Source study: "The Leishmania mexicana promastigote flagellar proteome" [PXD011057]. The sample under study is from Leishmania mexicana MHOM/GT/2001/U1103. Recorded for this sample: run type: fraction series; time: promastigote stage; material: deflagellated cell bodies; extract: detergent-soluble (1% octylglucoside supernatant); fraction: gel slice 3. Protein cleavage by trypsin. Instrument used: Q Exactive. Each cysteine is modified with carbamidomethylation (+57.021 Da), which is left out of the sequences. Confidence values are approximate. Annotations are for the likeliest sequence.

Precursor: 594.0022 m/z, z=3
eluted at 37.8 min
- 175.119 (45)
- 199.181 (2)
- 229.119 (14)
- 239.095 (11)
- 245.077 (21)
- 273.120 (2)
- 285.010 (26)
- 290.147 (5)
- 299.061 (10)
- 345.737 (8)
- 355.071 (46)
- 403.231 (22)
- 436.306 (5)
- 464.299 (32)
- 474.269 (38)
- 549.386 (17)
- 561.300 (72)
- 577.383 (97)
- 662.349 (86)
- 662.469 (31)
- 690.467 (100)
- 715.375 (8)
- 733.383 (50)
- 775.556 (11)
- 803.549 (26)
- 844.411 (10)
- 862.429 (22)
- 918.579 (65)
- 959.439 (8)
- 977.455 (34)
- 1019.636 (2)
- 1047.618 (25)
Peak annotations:
175.119,y1
290.147,y2
403.231,y3
474.269,y4
561.300,y5
662.349,y6
733.383,y7
862.429,y8
977.455,y9
464.299,b4
577.383,b5
690.467,b6
345.737,b6 2+
803.549,b7
918.579,b8
1047.618,b9
273.120,y2-NH3
715.375,y7-H2O
844.411,y8-H2O
959.439,y9-H2O
436.306,a4
549.386,a5
662.469,a6
775.556,a7
229.119,int LD
245.077,int DE
Proposed sequence: RPPILLLDEATSALDR
Estimated confidence: 0.99
Other possibilities: -
Mods: none; Chemical formula: C78H134N22O25; Calculated mass: 1778.9890 Da; Share of listed intensity explained: 90%; Cleavages seen: 12 of 15; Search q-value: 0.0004; Protein match: p-glycoprotein (LMXM_33_0990, E9B4S1); Residues: 608-623; Organism: Leishmania mexicana; Precursor neutral mass: 1778.985 Da; Stretches of unproven order: R1-I4